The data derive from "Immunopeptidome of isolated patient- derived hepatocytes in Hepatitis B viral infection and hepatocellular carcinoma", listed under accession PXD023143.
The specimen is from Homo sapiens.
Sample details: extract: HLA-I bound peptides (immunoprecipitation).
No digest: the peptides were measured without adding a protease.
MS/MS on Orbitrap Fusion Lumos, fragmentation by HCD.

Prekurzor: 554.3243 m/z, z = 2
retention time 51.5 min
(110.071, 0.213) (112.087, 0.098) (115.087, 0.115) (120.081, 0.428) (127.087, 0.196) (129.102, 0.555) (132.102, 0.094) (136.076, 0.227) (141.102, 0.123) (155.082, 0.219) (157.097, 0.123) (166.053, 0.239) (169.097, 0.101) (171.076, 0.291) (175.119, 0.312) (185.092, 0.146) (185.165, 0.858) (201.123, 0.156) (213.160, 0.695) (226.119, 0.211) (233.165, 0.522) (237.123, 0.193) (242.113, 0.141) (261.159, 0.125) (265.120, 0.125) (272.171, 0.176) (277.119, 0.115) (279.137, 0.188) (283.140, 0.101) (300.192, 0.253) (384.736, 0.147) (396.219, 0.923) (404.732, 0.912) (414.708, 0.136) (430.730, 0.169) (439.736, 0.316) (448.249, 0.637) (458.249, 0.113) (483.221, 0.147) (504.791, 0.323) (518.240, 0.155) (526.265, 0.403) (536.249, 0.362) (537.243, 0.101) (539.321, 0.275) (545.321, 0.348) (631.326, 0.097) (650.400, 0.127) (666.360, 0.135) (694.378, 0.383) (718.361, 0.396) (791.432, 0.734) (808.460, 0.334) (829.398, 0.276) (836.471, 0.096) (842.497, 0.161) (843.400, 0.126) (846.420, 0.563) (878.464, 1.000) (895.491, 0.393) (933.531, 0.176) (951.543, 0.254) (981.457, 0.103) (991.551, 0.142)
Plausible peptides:
- VLSPPRWPR, 99%
Modified residues: none; Monoisotopic mass: 1106.6349 Da; Precursor mass error: -0.8 ppm; Share of listed intensity explained: 53%; Bonds covered: 6 of 8; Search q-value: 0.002; From protein: Transmembrane 9 superfamily member 2 (TM9SF2, Q99805); Protein positions: 7-15
Ion assignments: 112.087 Imm-R-NH3, 157.097 SP-CO internal, 175.119 y1, 185.092 SP internal, 185.165 a2, 201.123 LS internal, 213.160 b2, 272.171 y2, 300.192 b3, 396.219 y6-NH3²⁺, 404.732 y6²⁺, 439.736 y7-NH3²⁺, 448.249 y7²⁺, 458.249 y3, 504.791 y8²⁺, 545.321 p-H2O²⁺, 650.400 b6, 694.378 y5-NH3, 791.432 y6-NH3, 808.460 y6, 836.471 b7, 878.464 y7-NH3, 895.491 y7, 933.531 b8, 991.551 y8-NH3